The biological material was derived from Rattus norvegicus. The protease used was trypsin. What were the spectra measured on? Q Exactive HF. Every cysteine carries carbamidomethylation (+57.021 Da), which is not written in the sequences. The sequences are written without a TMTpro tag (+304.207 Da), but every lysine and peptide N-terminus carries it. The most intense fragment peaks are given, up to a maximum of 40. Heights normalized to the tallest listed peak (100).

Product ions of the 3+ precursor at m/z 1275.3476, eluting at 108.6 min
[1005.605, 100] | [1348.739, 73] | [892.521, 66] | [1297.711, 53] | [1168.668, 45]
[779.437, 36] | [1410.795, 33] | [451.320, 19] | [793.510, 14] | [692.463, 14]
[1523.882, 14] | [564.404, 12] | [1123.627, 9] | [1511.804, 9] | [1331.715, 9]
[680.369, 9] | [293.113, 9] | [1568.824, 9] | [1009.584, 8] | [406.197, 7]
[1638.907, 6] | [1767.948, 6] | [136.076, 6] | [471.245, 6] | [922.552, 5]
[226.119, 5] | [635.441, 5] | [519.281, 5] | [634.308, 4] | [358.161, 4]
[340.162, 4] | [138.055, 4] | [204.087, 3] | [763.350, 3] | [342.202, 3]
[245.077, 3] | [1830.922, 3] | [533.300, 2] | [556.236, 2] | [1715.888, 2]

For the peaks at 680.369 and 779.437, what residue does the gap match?
The gap is 99.068, which matches valine (V), residue mass 99.068.

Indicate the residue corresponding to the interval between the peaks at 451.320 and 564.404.
The two peaks differ by 113.084; this matches leucine or isoleucine (L/I), residue mass 113.084.

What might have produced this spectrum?
NNFVLIYELLDEILDFGYPQNSETGALK
Confidence: 99%
Runners-up: -

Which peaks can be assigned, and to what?
136.076 is Imm-Y, 226.119 is internal PQ, 245.077 is internal DE, 293.113 is internal YE, 340.162 is internal PQN, 342.202 is internal LLD, 358.161 is internal LDE, 406.197 is internal IYE, 451.320 is y1, 471.245 is internal ELLD, 519.281 is internal LIYE, 533.300 is b2, 556.236 is internal PQNSE, 564.404 is y2, 635.441 is y3, 680.369 is b3, 692.463 is y4, 779.437 is b4, 793.510 is y5, 892.521 is b5, 922.552 is y6, 1005.605 is b6, 1009.584 is y7, 1123.627 is y8, 1168.668 is b7, 1297.711 is b8, 1331.715 is y10-NH3, 1348.739 is y10, 1410.795 is b9, 1511.804 is y11, 1523.882 is b10, 1568.824 is y12, 1638.907 is b11, 1715.888 is y13, 1767.948 is b12, 1830.922 is y14

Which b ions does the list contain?
b2, b3, b4, b5, b6, b7, b8, b9, b10, b11 and b12.

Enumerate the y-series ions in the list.
y1, y2, y3, y4, y5, y6, y7, y8, y10, y11, y12, y13 and y14.